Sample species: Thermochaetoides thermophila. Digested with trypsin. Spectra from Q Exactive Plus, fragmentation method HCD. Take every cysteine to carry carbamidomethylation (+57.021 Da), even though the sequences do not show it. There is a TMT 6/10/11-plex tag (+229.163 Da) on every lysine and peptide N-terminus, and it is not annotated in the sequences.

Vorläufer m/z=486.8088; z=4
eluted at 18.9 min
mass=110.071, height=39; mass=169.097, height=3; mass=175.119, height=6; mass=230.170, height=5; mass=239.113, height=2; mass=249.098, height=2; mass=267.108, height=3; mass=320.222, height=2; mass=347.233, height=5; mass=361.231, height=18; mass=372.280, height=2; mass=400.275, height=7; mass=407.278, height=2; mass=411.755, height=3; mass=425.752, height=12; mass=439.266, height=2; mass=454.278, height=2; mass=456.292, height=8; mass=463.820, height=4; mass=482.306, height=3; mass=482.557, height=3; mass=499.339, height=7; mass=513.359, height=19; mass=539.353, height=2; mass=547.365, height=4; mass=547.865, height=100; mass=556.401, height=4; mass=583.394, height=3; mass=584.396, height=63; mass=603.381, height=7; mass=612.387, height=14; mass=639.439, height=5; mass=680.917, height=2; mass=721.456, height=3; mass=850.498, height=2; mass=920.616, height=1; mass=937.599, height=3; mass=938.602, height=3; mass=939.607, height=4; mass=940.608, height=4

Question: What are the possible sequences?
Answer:
  GLLAHEPALKPALR, probability 99%

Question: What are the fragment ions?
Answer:
110.071  immonium H
169.097  internal PA
175.119  y1
230.170  cleaved tag
239.113  internal HE-CO
249.098  internal HE-H2O
267.108  internal HE
361.231  b5 2+
372.280  a2
400.275  b2
407.278  y5 2+
425.752  b6 2+
439.266  y4-NH3
454.278  y10 3+
456.292  y4
463.820  y6 2+
482.306  precursor-H2O 4+
482.557  precursor-NH3 4+
499.339  y7 2+
513.359  b3
539.353  y8-NH3 2+
547.865  y8 2+
556.401  a4
584.396  b4
603.381  y9-H2O 2+
612.387  y9 2+
639.439  internal PALK
680.917  y10 2+
721.456  b5
850.498  b6

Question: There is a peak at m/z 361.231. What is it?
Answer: That peak, m/z 361.231, is b5 2+: the first 5 residues (GLLAH), charge 2+.

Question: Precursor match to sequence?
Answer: The computed m/z is 486.8094; the error is therefore -1.3 ppm.

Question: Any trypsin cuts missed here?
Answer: No missed sites.